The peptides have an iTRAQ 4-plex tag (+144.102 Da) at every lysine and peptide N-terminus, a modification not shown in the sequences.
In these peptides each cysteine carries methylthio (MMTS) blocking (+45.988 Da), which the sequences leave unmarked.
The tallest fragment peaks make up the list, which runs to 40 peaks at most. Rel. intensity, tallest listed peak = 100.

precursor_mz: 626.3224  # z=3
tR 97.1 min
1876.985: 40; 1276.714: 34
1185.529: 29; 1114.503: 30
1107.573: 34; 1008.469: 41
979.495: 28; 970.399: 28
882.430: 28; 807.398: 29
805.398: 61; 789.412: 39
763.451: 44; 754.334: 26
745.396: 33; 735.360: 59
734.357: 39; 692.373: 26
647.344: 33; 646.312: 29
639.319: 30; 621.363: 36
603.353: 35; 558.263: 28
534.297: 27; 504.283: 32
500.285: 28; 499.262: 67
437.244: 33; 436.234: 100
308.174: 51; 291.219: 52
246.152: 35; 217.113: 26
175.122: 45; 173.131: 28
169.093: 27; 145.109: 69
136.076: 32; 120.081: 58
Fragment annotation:
175.122	y1 +R
621.363	y5
763.451	y7 +AA
308.174	b1 +Y
1114.503	b8
1185.529	b9 +A
120.081	imm F
136.076	imm Y
145.109	cleaved tag
Matches:
1) YGRFDDTDAALGYLR, high, 90%
Modifications: only the fixed ones | Elemental formula: C81[13C]3H125N22[15N]O26 | Mass error: +11.5 ppm | Matched intensity: 25% | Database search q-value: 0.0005 | Species: Acidithiobacillus ferrooxidans | Neutral mass: 1875.945 Da

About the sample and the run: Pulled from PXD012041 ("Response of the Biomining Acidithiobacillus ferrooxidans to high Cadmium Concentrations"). Sample species: Acidithiobacillus ferrooxidans ATCC 53993. The proteins underwent trypsin digestion. Acquisition instrument: TripleTOF 5600.